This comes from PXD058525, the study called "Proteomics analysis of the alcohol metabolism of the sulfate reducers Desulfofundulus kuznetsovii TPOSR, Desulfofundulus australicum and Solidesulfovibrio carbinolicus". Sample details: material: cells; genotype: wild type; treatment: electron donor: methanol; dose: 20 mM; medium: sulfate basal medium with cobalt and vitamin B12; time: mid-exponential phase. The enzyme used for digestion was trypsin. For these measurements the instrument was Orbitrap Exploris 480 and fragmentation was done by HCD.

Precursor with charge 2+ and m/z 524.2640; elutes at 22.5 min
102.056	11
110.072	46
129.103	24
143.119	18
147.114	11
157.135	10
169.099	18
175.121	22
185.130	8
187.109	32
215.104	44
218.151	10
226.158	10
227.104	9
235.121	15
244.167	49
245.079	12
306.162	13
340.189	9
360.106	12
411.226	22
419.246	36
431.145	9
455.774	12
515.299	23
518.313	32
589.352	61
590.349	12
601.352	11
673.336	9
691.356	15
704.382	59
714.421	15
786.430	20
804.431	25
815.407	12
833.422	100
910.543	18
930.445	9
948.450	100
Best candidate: VDEDAVLMR [almost certain]
Mods: none
Calculated monoisotopic mass: 1046.5066 Da
Cleavages seen: 8 of 8
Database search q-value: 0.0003
Observed mass: 1046.513 Da
Residues whose order the peaks leave open: none
Ions assigned:
y1: 175.121
y2: 306.162
y3: 419.246
y4: 518.313
y5: 589.352
y6: 704.382
y7: 833.422
y8: 948.450
b2: 215.104
y7-H2O: 815.407
y8-H2O: 930.445
a2: 187.109
int DE: 245.079
int DED: 360.106
int DEDA: 431.145
Imm-E: 102.056